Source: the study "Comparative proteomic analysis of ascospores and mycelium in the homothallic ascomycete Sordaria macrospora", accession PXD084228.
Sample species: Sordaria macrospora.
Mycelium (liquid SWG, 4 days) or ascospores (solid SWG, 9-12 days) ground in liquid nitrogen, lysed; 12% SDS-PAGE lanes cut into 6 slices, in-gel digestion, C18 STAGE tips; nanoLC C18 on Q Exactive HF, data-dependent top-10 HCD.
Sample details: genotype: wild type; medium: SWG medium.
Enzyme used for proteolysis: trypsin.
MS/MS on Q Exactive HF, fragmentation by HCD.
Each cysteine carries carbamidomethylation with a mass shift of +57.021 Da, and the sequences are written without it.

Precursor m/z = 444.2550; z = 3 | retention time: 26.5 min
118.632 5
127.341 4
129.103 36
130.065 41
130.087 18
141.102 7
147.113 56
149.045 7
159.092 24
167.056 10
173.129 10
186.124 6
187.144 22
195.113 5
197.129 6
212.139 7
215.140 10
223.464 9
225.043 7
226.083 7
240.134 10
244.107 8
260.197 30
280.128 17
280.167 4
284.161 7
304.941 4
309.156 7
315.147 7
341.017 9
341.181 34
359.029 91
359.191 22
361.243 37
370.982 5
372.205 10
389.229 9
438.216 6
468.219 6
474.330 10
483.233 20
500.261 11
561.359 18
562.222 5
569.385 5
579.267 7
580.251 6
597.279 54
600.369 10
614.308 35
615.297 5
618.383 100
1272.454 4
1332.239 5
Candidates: {"KGWQNVGSLTIK": "99%"}
Monoisotopic mass: 1329.7405 Da | Intensity explained: 60% | Bonds covered: 10 of 11 | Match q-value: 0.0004 | Precursor neutral mass: 1329.743 Da
Fragment annotation:
y1-H2O	129.103
y1-NH3	130.087
y1	147.113
W immonium	159.092
b2	186.124
int. LT-CO	187.144
int. LT-H2O	197.129
int. LT	215.140
int. GW	244.107
y2	260.197
int. WQ	315.147
int. GSLT	359.191
y3	361.243
b3	372.205
y4	474.330
b4-NH3	483.233
b4	500.261
y5	561.359
b5-NH3	597.279
y6-H2O	600.369
b5	614.308
y6	618.383